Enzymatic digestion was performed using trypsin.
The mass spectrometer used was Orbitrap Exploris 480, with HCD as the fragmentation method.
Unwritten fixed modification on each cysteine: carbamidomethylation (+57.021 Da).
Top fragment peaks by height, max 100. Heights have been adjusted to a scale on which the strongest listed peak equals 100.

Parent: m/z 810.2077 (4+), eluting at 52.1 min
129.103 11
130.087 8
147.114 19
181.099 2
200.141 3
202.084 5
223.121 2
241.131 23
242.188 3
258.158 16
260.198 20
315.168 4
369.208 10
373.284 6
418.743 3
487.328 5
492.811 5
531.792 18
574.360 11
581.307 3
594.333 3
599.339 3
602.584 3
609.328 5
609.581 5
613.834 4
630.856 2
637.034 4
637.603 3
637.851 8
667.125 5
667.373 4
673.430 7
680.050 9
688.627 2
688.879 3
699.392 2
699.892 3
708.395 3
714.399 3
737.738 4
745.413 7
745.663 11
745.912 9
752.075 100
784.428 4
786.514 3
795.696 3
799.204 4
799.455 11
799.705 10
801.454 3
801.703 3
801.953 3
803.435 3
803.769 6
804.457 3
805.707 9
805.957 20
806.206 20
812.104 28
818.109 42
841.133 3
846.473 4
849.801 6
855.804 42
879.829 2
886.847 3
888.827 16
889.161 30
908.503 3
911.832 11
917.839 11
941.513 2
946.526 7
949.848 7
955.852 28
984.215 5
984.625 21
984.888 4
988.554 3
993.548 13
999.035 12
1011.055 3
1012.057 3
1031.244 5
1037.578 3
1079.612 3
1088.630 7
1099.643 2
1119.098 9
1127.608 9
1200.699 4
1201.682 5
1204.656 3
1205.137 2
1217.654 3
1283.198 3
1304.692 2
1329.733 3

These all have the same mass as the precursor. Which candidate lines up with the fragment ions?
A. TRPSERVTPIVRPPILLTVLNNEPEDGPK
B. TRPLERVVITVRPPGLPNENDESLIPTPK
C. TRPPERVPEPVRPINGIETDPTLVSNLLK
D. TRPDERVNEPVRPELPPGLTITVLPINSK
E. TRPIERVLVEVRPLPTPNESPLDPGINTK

It is C, TRPPERVPEPVRPINGIETDPTLVSNLLK. Matched b and y ions per candidate: 3 for A, 3 for B, 33 for C, 7 for D and 3 for E.

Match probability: 0.99
Fragment annotation: y(1) 147.114 | y(2) 260.198 | y(3) 373.284 | y(4) 487.328 | y(5) 574.360 | y(6) 673.430 | y(7) 786.514 | y(9)++ 492.811 | y(10) 1099.643 | y(11) 1200.699 | y(12) 1329.733 | y(20)++ 1088.630 | y(22)++ 1201.682 | y(22)+++ 801.454 | b(2) 258.158 | b(5) 581.307 | b(6)++ 369.208 | b(7)++ 418.743 | b(9)++ 531.792 | b(16)+++ 599.339 | b(17)+++ 637.034 | b(18)+++ 680.050 | b(20)++ 1127.608 | b(20)+++ 752.075 | b(21)+++ 784.428 | b(22)+++ 818.109 | b(23)++ 1283.198 | b(23)+++ 855.804 | b(24)+++ 888.827 | b(25)+++ 917.839 | b(26)+++ 955.852 | b(27)+++ 993.548 | b(28)+++ 1031.244 | y(1)-H2O 129.103 | y(1)-NH3 130.087 | y(2)-H2O 242.188 | b(2)-NH3 241.131 | b(12)-NH3++ 699.392 | b(14)-NH3++ 804.457 | b(18)-NH3++ 1011.055 | b(20)-NH3++ 1119.098 | b(22)-H2O++ 1217.654 | precursor-H2O++++ 805.707 | precursor-NH3++++ 805.957 | int SN 202.084 | int SNL 315.168 | b(12)-NH3++ iso1 699.892 | precursor-NH3++++ iso1 806.206 | b(24)+++ iso1 889.161